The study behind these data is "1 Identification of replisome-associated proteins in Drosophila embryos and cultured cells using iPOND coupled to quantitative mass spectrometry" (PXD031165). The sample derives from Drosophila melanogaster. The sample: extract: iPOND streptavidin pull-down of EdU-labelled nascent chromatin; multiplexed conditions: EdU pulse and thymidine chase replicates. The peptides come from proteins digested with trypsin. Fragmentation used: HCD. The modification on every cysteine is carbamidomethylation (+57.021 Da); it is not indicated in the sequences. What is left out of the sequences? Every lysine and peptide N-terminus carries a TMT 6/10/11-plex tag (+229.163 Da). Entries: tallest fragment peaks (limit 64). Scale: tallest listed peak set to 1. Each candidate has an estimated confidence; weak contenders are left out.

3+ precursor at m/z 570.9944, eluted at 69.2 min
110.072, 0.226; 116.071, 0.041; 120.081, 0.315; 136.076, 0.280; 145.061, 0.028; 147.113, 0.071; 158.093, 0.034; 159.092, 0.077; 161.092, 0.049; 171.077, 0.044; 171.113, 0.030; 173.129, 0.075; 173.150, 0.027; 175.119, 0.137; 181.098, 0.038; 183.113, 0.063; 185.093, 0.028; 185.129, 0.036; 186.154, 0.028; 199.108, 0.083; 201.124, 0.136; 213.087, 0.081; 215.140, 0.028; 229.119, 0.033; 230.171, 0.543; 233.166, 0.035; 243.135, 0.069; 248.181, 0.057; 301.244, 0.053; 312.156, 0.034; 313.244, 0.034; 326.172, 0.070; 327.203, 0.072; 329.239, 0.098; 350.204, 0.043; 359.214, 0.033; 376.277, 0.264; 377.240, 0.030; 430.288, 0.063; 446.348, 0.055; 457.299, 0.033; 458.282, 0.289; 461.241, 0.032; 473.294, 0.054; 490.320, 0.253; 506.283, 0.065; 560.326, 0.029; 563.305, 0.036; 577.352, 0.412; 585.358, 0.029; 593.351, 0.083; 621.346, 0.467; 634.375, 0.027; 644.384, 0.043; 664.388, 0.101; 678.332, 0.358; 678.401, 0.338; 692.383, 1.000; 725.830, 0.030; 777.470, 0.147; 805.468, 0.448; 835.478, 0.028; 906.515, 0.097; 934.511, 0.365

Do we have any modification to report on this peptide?
None to report.

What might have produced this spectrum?
VEYALEVTSNK (confidence 0.99)

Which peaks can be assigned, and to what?
376.277 = y1; 490.320 = y2; 577.352 = y3; 678.401 = y4; 777.470 = y5; 906.515 = y6; 329.239 = b1; 458.282 = b2; 621.346 = b3; 692.383 = b4; 805.468 = b5; 934.511 = b6; 473.294 = y2-NH3; 560.326 = y3-NH3; 301.244 = a1; 430.288 = a2; 593.351 = a3; 664.388 = a4; 173.129 = VT-CO internal; 183.113 = VT-H2O internal; 185.129 = AL internal; 201.124 = VT internal; 215.140 = LE-CO internal; 229.119 = EV internal; 243.135 = LE internal; 136.076 = imm(Y); 230.171 = tag ion

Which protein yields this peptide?
GM09977p (anon-WO0172774.138, Q9VSC5), residues 17 to 27 (other genes whose proteins hold it: 1).